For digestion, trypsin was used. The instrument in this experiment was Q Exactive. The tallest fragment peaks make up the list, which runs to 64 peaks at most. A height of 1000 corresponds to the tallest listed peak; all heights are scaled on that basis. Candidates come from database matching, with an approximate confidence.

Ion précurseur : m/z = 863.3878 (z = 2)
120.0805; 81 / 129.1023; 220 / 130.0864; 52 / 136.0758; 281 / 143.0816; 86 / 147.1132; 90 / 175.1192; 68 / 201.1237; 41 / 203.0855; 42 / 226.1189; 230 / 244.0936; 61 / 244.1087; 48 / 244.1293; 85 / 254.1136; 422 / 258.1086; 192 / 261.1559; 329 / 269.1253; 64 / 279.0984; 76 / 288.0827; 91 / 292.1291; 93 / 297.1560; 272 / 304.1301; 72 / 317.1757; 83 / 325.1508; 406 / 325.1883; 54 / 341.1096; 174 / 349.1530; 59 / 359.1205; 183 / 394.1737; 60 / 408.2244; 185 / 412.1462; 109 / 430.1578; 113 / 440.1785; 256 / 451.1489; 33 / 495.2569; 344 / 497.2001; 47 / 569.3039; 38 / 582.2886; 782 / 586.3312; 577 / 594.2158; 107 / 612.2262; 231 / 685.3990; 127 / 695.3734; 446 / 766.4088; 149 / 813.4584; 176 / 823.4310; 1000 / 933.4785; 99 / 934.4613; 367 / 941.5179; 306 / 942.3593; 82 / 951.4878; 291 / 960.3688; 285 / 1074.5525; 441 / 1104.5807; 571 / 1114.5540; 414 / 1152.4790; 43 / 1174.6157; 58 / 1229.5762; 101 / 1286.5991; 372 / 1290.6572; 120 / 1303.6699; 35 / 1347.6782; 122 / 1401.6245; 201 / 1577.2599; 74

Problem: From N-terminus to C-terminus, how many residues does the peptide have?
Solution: Residue count: 17.

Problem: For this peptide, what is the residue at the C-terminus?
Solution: Lysine, i.e. K.

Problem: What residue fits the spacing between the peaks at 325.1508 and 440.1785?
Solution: The gap is 115.0277, which matches aspartate (D), residue mass 115.0269.

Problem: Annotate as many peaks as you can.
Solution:
- y(1) +K, 147.1132
- y(2) +N, 261.1559
- y(3) +F, 408.2244
- y(4) +S, 495.2569
- y(5) +S, 582.2886
- y(6) +L, 695.3734
- y(7) +A, 766.4088
- y(8) +G, 823.4310
- y(9) +Q, 951.4878
- y(10) +Y, 1114.5540
- y(11) +D, 1229.5762
- y(12) +G, 1286.5991
- y(13) +D, 1401.6245
- b(3) +[Gln->pyro-Glu]-QAA, 254.1136
- b(4) +A, 325.1508
- b(5) +D, 440.1785
- b(6) +G, 497.2001
- b(7) +D, 612.2262
- b(10) +YQG, 960.3688
- y(1)-H2O, 129.1023
- y(1)-NH3, 130.0864
- y(2)-NH3, 244.1293
- y(9)-H2O, 933.4785
- y(9)-NH3, 934.4613
- b(7)-H2O, 594.2158
- b(10)-H2O, 942.3593
- a(3), 226.1189
- a(4), 297.1560
- internal-AA, 143.0816
- internal-LS, 201.1237
- internal-ADG, 244.0936
- internal-AAD, 258.1086
- internal-DY, 279.0984
- internal-DGD, 288.0827
- internal-YQ, 292.1291
- internal-YQG, 349.1530
- internal-ADGD, 359.1205
- internal-DGDY, 451.1489
- F immonium, 120.0805
- Y immonium, 136.0758

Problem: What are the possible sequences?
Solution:
1) [Gln->pyro-Glu]-QAAADGDYQGALSSFNK [0.99]

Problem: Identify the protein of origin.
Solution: Tetratricopeptide repeat protein (Modular protein) (TPHV1_40136, A0A0B7GVW0, Treponema phagedenis), residues 539 to 555 (not unique: other genes encoding it, 1).